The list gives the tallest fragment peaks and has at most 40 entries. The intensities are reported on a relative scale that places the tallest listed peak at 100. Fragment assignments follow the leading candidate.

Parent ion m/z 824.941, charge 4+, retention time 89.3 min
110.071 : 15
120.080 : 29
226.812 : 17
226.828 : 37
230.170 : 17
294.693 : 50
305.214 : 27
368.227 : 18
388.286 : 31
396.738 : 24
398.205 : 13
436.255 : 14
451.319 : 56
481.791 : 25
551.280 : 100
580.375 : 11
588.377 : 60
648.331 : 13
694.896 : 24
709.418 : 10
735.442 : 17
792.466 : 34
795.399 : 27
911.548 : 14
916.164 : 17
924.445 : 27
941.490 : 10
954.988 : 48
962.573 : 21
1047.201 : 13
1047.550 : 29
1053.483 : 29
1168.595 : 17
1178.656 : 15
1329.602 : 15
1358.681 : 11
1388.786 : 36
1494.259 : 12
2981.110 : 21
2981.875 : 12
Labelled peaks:
- y1, 451.319
- y2, 588.377
- y2++, 294.693
- y3, 735.442
- y3++, 368.227
- y4, 792.466
- y4++, 396.738
- y6, 962.573
- y6++, 481.791
- y8, 1178.656
- y10, 1388.786
- y10++, 694.896
- y18+++, 916.164
- b1, 436.255
- b2, 551.280
- b3, 648.331
- b4, 795.399
- b5, 924.445
- b6, 1053.483
- b8, 1329.602
- b10++, 954.988
- int. FK(+304.21), 580.375
- int. EFK(+304.21), 709.418
- H immonium, 110.071
- F immonium, 120.080
- intact tag, 305.214
Top candidate: (+304.21)-MDPFEEFEFK(+304.21)PLTDGLGFHK(+304.21)
Probability correct: 0.99
Mods: a TMTpro tag on the N-terminus, a TMTpro tag on K10 and a TMTpro tag on K20 | Elemental formula: C136[13C]21H233N27[15N]6O41S | Theoretical neutral mass: 3295.7409 Da | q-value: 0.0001 | Protein: Putative metalloendopeptidase (Bd3273, Q6MI95) | Protein's organism: Bdellovibrio bacteriovorus | Measured neutral mass: 3295.735 Da | Order not shown by the fragments: F7-E8, F9-K10, P11-L12, T13-D14, G15-L16

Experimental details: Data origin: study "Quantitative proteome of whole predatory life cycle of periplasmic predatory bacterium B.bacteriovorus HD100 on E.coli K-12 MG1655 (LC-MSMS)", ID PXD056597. Sample from Bdellovibrio bacteriovorus HD100. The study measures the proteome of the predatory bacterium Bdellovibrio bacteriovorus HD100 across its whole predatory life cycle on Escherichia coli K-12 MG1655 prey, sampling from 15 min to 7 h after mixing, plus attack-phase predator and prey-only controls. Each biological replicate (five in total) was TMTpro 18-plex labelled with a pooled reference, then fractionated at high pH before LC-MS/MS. The sample: strain: HD100 and K-12 MG1655; material: cell pellet; genotype: wild type; medium: Ca/HEPES buffer. The peptides result from digestion with trypsin. Run on Orbitrap Fusion Lumos.